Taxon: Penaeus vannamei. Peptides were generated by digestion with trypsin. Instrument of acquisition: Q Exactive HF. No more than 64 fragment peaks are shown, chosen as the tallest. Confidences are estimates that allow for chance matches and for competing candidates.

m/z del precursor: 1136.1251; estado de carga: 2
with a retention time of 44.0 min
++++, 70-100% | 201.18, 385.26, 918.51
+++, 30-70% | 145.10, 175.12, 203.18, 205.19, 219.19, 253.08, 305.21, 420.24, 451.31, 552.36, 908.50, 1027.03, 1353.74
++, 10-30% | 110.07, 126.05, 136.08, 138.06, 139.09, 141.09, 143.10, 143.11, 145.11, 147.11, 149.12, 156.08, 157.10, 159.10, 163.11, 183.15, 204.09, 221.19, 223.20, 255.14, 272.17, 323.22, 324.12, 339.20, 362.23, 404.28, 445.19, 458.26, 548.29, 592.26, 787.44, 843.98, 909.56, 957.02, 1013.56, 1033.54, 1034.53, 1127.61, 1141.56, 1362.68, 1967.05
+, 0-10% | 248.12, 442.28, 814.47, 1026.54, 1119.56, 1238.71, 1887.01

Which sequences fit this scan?
[iTRAQ8plex]-GK[iTRAQ8plex]DVTEN[Deamidated]SIFADLPR
Confidence: very high
Other candidates: none

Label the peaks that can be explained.
175.12 = y_1 | 272.17 = y_2 | 385.26 = y_3 | 918.51 = y_8 | 1033.54 = y_9 | 1362.68 = y_12 | 362.23 = b_1 | 909.56 = b_3 | 1238.71 = b_6 | 1353.74 = b_7 | 1887.01 = b_12 | 255.14 = y_2-NH3 | 1127.61 = precursor-NH3^2 | 445.19 = int DVTE

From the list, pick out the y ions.
y1, y2, y3, y8, y9 and y12.

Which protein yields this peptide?
Cysteine--tRNA ligase, cytoplasmic (C7M84_014394, A0A3R7QHD6), residues 192 to 206.

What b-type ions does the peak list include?
b1, b3, b6, b7 and b12.